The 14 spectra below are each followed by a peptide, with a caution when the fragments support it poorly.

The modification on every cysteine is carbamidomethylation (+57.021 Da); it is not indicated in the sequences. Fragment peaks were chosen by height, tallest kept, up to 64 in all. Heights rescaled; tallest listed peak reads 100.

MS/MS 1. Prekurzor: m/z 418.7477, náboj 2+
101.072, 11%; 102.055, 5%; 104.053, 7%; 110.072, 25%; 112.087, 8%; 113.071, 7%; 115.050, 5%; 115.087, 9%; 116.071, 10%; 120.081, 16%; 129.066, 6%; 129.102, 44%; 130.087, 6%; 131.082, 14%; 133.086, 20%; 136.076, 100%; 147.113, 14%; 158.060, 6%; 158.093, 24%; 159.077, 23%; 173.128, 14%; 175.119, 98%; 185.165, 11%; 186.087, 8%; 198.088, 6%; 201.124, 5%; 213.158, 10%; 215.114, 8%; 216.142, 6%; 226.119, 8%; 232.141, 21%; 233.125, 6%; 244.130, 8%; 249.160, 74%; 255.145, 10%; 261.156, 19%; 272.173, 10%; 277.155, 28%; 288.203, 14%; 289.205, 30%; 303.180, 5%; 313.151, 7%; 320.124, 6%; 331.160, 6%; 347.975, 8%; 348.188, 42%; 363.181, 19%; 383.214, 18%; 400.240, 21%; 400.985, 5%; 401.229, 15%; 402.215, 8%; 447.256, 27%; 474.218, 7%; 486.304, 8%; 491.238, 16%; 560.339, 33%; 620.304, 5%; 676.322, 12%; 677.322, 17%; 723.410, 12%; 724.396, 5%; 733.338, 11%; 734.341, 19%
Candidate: LYIVSNK [fairly confident]
Theoretical neutral mass: 835.4804 Da | Mass error: +0.6 ppm | Intensity explained: 38%
Marked peaks:
y1+ 147.113
y2+ 261.156
y3+ 348.188
y4+ 447.256
y5+ 560.339
y6+ 723.410
b2+ 277.155
y1-H2O+ 129.102
y1-NH3+ 130.087
y2-NH3+ 244.130
y3-NH3+ 331.160
a2+ 249.160
immonium Y 136.076

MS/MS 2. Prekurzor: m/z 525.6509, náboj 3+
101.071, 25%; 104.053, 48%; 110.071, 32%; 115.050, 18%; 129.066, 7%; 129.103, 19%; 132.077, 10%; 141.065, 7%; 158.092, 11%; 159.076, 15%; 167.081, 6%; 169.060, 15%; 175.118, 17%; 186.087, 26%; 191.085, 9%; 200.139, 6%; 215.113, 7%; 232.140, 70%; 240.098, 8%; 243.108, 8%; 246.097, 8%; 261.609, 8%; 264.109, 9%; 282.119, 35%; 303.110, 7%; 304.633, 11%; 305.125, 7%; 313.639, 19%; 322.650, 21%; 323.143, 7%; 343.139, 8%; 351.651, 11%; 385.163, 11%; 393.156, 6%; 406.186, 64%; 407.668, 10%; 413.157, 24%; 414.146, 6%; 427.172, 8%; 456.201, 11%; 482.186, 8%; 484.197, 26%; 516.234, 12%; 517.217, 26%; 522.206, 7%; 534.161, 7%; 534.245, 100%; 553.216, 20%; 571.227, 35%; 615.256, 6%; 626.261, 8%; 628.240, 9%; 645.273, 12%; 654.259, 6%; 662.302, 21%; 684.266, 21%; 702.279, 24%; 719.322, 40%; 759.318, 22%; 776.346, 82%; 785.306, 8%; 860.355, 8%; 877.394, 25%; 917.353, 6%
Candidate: no confident match

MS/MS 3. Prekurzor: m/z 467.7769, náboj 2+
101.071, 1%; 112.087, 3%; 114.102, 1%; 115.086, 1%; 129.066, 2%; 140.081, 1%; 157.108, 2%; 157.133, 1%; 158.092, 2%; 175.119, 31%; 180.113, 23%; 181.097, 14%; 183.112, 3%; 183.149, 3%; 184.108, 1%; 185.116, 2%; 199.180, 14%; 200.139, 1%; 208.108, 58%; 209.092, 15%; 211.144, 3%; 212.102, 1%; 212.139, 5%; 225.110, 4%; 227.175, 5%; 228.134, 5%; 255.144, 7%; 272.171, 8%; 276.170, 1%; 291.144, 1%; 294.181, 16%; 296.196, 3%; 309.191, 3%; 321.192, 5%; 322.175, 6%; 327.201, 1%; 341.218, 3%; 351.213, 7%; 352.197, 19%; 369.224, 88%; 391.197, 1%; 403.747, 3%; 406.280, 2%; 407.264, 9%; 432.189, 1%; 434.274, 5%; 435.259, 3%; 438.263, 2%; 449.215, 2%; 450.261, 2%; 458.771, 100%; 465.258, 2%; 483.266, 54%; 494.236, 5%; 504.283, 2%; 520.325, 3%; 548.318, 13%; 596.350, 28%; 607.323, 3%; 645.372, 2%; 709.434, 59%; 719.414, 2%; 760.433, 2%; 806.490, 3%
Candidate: unidentified

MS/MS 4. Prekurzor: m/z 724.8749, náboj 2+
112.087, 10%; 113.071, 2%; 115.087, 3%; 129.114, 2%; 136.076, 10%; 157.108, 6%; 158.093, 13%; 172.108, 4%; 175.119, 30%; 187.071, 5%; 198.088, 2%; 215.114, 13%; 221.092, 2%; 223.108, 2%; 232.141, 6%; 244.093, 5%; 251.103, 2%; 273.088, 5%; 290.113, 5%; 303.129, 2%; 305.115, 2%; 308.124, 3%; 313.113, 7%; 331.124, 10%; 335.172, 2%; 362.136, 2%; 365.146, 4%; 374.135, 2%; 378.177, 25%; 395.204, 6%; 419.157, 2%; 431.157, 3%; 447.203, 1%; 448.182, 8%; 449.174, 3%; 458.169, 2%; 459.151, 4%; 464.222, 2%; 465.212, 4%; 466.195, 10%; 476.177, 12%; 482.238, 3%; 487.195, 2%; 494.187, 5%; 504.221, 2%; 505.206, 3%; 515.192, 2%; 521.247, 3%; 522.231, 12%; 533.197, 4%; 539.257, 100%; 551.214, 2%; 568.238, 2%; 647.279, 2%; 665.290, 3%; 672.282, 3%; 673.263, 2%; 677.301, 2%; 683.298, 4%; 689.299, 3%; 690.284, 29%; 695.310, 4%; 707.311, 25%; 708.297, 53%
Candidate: unassigned

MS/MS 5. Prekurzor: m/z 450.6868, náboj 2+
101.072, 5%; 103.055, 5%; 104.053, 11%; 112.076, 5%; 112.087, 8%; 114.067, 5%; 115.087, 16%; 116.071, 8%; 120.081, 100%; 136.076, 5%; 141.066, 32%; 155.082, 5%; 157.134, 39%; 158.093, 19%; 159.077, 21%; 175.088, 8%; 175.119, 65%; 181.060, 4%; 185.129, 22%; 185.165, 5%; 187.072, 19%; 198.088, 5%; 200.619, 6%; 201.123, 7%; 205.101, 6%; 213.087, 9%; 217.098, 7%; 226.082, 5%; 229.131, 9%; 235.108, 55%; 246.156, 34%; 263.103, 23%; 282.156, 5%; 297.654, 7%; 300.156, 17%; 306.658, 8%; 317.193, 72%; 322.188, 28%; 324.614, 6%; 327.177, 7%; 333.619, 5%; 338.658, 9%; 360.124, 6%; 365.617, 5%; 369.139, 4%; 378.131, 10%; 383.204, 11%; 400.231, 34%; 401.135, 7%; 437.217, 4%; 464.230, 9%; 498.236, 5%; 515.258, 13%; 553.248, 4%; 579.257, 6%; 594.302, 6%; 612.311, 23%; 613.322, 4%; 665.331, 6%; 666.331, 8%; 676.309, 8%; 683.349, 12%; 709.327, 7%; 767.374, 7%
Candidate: no peptide assigned

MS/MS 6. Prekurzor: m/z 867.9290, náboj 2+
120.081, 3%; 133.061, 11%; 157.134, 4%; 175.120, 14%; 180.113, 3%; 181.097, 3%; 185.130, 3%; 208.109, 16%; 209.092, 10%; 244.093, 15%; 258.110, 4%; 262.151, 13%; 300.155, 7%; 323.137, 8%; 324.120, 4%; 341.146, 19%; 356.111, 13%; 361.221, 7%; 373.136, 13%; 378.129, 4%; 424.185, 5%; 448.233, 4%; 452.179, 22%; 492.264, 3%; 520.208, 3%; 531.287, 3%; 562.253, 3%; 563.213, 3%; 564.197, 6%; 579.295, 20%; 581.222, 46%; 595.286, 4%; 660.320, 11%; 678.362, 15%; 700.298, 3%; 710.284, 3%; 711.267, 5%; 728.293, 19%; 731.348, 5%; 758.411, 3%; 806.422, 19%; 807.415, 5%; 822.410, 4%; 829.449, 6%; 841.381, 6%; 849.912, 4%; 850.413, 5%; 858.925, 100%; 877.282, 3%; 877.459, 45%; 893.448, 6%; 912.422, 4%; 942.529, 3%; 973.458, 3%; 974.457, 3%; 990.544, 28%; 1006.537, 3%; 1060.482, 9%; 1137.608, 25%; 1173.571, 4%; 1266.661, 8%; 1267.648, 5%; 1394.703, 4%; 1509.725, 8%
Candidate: QPDQEFLAQVSMVSR [confident]
Theoretical neutral mass: 1733.8407 Da | Mass error: +1.6 ppm | Intensity explained: 75%
Marked peaks:
y1+ 175.120
y2+ 262.151
y3+ 361.221
y4+ 492.264
y5+ 579.295
y6+ 678.362
y7+ 806.422
y8+ 877.459
y9+ 990.544
y10+ 1137.608
y11+ 1266.661
y12+ 1394.703
b3+ 341.146
b2-H2O+ 208.109
b2-NH3+ 209.092
b3-H2O+ 323.137
b3-NH3+ 324.120
b4-NH3+ 452.179
b5-NH3+ 581.222
b6-NH3+ 728.293
b7-NH3+ 841.381
b8-NH3+ 912.422
precursor-H2O++ 858.925
int LA-CO 157.134
int LA 185.130
int DQ 244.093
int QE 258.110
int DQE 373.136
int DQEF 520.208
immonium F 120.081

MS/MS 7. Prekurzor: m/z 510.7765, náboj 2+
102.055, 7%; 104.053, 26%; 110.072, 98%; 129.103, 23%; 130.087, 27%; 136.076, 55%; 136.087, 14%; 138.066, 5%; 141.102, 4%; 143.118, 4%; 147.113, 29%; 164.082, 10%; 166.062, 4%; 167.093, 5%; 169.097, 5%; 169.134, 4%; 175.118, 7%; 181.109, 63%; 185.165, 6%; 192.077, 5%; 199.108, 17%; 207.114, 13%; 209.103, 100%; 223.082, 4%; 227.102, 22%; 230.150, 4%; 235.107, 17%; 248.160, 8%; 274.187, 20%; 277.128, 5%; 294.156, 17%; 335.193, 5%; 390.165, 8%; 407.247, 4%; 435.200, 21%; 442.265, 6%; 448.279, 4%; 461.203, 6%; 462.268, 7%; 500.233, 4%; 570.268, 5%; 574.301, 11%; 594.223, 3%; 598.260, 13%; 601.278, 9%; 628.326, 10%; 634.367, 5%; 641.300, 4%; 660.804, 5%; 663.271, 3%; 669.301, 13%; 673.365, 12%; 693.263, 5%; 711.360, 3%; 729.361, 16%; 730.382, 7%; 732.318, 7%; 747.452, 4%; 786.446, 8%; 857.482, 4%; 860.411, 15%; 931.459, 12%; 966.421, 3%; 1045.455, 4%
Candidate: YAIVANDVR [fairly confident]
Theoretical neutral mass: 1019.5400 Da | Mass error: -1.5 ppm | Intensity explained: 17%
Marked peaks:
y1+ 175.118
y2+ 274.187
y6+ 673.365
y7+ 786.446
y8+ 857.482
b2+ 235.107
b7-H2O+ 729.361
a2+ 207.114
immonium Y 136.076

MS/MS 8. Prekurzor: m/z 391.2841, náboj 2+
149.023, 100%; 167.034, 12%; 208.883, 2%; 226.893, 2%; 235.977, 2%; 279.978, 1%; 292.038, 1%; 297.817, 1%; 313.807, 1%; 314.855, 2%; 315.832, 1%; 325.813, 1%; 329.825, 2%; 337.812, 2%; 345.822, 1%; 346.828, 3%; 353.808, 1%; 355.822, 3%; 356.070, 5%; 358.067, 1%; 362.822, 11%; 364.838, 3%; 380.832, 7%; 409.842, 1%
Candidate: unidentified

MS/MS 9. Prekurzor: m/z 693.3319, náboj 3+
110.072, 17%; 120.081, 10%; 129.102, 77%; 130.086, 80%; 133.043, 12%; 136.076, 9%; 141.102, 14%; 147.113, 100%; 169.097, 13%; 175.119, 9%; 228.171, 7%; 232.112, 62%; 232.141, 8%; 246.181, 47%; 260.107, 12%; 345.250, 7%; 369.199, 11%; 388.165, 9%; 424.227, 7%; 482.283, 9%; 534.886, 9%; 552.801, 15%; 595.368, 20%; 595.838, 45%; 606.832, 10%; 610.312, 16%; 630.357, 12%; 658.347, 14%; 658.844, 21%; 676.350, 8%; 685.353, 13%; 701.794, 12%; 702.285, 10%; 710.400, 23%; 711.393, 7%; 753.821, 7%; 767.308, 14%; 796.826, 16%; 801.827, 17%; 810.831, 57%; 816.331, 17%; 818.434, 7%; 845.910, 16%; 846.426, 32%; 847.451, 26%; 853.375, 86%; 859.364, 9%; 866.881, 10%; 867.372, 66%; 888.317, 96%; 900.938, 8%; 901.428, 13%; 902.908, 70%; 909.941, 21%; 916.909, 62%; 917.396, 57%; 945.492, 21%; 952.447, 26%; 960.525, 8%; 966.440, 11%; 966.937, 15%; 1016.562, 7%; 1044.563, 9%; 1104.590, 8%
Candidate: CVHYDPDFRPDMSIVVK [fairly confident]
Theoretical neutral mass: 2076.9761 Da | Mass error: -1.1 ppm | Intensity explained: 47%
Marked peaks:
y1+ 147.113
y2+ 246.181
y3+ 345.250
y15++ 909.941
b2+ 260.107
b11++ 701.794
b12++ 767.308
b13++ 810.831
b14++ 867.372
b15++ 916.909
b16++ 966.440
y1-H2O+ 129.102
y1-NH3+ 130.086
y2-H2O+ 228.171
y15-H2O++ 900.938
y15-NH3++ 901.428
b13-H2O++ 801.827
a1+ 133.043
a2+ 232.112
immonium H 110.072
immonium F 120.081
immonium Y 136.076
b16++ 13C 966.937

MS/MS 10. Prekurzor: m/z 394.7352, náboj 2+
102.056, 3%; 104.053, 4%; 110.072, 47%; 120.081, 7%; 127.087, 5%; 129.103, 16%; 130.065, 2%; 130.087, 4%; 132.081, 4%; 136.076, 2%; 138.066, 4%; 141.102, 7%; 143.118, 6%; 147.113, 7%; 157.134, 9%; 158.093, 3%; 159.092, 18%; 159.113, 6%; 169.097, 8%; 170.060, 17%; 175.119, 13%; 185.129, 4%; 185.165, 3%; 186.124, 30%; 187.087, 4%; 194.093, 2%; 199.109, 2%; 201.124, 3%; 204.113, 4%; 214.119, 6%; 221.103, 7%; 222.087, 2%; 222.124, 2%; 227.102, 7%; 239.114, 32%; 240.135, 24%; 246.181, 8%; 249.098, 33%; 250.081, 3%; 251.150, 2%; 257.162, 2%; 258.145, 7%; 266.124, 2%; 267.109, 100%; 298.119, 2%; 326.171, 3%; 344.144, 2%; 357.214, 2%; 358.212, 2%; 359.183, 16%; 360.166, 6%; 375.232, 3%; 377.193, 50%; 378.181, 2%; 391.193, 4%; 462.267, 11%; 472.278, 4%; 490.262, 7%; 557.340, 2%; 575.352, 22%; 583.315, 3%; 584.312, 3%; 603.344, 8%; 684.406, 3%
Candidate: NVLSTVR [leaning]
Marked peaks:
y1+ 175.119
y3+ 375.232
y4+ 462.267
y5+ 575.352
b2+ 214.119
y1-NH3+ 158.093
y2-NH3+ 257.162
y3-NH3+ 358.212
y5-H2O+ 557.340
a2+ 186.124

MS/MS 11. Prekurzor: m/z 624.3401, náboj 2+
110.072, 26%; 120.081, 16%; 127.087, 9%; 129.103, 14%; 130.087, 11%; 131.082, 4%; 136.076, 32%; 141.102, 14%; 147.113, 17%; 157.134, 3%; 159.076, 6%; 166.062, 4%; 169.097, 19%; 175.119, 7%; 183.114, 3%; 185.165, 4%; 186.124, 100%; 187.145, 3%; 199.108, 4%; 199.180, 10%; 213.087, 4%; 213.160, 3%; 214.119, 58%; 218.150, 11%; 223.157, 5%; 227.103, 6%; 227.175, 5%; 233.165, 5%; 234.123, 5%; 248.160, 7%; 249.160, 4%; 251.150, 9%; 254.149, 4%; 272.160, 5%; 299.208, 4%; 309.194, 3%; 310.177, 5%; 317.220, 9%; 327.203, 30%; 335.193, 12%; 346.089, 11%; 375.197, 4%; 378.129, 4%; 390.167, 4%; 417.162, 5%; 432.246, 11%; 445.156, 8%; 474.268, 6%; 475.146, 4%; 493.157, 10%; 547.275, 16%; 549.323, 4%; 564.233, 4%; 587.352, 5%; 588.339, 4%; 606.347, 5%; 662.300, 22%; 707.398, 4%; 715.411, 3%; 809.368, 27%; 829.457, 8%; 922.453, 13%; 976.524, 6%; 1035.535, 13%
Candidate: SALFNQIVAER [fairly confident]
Theoretical neutral mass: 1246.6670 Da | Mass error: -1.1 ppm | Intensity explained: 11%
Marked peaks:
y1+ 175.119
y3+ 375.197
y4+ 474.268
y5+ 587.352
y6+ 715.411
y7+ 829.457
y8+ 976.524
b2+ 159.076
b3+ 272.160
b3-H2O+ 254.149
a2+ 131.082
immonium F 120.081

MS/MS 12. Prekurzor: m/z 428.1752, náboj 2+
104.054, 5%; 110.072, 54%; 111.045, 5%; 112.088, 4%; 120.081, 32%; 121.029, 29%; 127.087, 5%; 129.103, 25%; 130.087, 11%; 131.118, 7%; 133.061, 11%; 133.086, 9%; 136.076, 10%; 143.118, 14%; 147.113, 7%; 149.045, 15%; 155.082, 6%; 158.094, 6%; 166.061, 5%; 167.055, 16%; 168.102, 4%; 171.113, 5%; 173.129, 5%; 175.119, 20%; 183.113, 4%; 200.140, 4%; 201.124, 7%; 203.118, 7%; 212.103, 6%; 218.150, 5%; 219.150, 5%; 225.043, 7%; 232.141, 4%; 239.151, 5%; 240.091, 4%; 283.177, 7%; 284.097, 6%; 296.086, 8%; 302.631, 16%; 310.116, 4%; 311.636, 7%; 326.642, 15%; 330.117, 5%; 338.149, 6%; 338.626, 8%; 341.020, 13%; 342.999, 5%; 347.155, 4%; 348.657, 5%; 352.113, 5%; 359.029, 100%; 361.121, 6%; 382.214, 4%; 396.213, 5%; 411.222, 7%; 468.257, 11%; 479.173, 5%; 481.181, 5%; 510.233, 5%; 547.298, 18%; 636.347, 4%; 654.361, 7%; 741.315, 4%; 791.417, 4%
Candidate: not identified

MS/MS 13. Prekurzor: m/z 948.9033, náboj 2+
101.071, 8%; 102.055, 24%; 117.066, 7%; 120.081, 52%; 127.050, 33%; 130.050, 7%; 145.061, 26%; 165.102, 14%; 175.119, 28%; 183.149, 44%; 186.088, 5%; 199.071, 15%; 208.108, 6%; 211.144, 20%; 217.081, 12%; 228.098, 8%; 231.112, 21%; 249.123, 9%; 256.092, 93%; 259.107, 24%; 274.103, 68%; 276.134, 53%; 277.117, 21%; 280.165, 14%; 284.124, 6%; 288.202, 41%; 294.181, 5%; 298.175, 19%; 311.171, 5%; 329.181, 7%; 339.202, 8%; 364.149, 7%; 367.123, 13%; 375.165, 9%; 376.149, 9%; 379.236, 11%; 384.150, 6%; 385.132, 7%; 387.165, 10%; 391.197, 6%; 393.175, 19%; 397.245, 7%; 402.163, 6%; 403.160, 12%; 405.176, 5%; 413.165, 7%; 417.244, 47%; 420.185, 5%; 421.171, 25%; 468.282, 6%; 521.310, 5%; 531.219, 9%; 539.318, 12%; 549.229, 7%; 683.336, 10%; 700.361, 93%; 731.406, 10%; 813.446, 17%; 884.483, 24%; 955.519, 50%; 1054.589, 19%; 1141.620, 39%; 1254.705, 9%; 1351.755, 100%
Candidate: unknown

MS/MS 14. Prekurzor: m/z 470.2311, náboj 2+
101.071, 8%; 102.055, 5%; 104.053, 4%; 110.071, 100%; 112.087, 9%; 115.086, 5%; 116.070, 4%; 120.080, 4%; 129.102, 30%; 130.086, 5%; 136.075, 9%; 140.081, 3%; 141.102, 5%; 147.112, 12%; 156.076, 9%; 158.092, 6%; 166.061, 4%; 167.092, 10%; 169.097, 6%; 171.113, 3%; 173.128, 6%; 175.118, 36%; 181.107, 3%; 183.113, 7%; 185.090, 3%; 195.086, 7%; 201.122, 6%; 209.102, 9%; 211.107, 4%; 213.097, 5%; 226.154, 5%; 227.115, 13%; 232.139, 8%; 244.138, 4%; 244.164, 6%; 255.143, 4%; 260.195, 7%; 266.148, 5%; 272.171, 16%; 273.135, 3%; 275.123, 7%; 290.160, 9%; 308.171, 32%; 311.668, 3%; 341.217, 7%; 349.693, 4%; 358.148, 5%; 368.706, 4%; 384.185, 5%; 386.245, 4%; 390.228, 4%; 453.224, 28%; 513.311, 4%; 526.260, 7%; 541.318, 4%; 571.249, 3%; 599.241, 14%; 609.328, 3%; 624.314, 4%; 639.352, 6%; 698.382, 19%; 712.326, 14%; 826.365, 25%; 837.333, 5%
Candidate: no confident match

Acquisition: The protease here was trypsin. Spectra were acquired by HCD fragmentation; the instrument was Q Exactive HF.